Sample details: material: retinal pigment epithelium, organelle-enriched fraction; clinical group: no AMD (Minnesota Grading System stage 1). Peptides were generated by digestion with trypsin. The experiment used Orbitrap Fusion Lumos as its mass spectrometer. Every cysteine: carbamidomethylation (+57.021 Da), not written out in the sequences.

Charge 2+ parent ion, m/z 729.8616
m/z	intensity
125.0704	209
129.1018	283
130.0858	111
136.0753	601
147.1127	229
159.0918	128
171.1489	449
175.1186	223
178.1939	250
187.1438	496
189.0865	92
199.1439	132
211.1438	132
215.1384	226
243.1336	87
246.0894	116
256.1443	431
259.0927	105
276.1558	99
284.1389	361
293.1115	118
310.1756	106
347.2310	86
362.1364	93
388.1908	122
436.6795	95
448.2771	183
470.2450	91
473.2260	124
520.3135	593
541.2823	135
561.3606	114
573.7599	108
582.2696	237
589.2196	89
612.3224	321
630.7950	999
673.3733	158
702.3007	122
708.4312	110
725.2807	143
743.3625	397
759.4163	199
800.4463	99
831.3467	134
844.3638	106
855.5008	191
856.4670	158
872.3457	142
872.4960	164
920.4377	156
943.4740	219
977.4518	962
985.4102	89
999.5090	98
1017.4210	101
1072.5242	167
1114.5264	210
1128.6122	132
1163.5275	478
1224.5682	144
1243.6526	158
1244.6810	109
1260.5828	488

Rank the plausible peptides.
VVPWGSCHFLEK
Reliability: very high, 99%

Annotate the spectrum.
630.7950 y10(2+), 977.4518 y8, 1260.5828 y10, 1163.5275 y9, 171.1489 a2, 129.1018 y1-H2O, 582.2696 y9(2+), 147.1127 y1, 673.3733 y5, 920.4377 y7, 725.2807 internal PWGSCH, 199.1439 b2, 159.0918 imm W, 130.0858 y1-NH3, 573.7599 y9-NH3(2+), 276.1558 y2

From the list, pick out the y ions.
y1, y2, y5, y7, y8, y9 and y10.

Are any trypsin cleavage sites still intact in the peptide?
Count: 0.

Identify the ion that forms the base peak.
The annotation at m/z 630.7950 is y10(2+), which stands for the last 10 residues (PWGSCHFLEK), charge 2+.